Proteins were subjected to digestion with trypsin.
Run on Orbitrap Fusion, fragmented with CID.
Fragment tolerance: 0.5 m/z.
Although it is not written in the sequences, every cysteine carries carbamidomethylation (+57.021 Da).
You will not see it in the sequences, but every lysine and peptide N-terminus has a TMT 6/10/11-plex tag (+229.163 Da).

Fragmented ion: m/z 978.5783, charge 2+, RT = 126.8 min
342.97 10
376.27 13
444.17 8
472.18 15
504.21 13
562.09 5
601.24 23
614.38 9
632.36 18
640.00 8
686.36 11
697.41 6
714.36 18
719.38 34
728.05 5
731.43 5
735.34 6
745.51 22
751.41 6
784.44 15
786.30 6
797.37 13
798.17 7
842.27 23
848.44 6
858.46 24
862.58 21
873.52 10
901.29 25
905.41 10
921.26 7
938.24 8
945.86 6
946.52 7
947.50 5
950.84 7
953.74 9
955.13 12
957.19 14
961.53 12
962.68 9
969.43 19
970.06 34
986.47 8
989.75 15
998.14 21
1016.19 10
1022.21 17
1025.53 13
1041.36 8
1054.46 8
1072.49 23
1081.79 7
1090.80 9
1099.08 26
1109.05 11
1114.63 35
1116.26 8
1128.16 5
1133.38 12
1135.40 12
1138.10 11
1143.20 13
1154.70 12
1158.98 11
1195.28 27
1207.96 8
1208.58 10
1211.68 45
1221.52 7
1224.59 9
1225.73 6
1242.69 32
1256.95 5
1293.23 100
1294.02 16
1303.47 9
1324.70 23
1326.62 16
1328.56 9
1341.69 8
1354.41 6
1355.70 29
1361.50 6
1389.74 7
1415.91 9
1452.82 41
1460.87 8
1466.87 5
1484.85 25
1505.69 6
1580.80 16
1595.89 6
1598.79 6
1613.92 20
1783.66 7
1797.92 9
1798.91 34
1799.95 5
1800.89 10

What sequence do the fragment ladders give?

The precursor's neutral mass is 1955.142 Da, given m/z 978.5783 and charge 2+.

The y ions, taken from the C-terminus, build up from water plus a proton (19.018):
y1 376.27: +357.25 = K(+229.16)
y2 504.21: +127.94 = Q
y3 632.36: +128.15 = Q
y4 745.51: +113.15 = L/I
y5 858.46: +112.95 = L/I
y6 986.47: +128.01 = Q
y7 1114.63: +128.16 = Q
y8 1242.69: +128.06 = Q
y9 1355.70: +113.01 = L/I
y10 1484.85: +129.15 = E
y11 1613.92: +129.07 = E
End of the y ladder to MH+: 342.23 = L/I with the terminal +229.16

The b series goes from the N-terminus, and its starting value is a proton (1.007):
b2 472.18: +471.17 = possibly E + L/I, or N + Q, after taking off the terminal +229.16
b3 601.24: +129.06 = E
b4 714.36: +113.12 = L/I
b? 1211.68: +497.32 = an unread stretch
b? 1324.70: +113.02 = L/I
b? 1452.82: +128.12 = Q
b? 1580.80: +127.98 = Q
The gap from the last b ion to the whole peptide (MH+, less water) is 357.34, which corresponds to K(+229.16)

This spectrum was matched to LEEIQQQILQQK, which has a computed mass of 1955.146 Da. Telling L from I takes more than these masses.

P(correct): 0.99
Fragment annotation: 376.27 [y1+], 444.17 [a2+], 472.18 [b2+], 504.21 [y2+], 601.24 [b3+], 614.38 [y3-H2O+], 632.36 [y3+], 686.36 [a4+], 714.36 [b4+], 745.51 [y4+], 858.46 [y5+], 969.43 [prec-H2O++], 986.47 [y6+], 1114.63 [y7+], 1211.68 [b8+], 1242.69 [y8+], 1324.70 [b9+], 1355.70 [y9+], 1452.82 [b10+], 1466.87 [y10-H2O+], 1484.85 [y10+], 1580.80 [b11+], 1595.89 [y11-H2O+], 1613.92 [y11+]